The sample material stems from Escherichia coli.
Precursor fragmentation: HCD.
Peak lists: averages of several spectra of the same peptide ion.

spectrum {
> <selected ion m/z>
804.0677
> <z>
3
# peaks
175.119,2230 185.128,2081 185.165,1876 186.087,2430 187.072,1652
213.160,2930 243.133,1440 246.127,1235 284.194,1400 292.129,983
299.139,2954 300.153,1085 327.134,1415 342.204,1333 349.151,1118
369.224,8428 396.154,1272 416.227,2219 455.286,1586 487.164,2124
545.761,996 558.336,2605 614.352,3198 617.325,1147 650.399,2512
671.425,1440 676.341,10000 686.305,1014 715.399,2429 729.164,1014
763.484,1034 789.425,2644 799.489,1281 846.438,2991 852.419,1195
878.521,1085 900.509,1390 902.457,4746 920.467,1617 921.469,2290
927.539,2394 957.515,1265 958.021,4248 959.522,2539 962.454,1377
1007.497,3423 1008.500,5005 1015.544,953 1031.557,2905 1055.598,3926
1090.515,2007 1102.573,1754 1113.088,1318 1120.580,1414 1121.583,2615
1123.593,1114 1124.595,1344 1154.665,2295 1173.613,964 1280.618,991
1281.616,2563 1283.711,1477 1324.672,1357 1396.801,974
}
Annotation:
545.76  b_9++
617.33  y_5+
686.31  b_6+
902.46  y_8+
962.45  b_8+
1015.54  y_9+
1090.52  b_9+
1102.57  y_10+
1173.61  y_11+
First choice: IGRDN(+0.98)EIYQFASIGEVNQDLK [90%]
Calculated mass: 2409.1812 Da
Taxon: Escherichia coli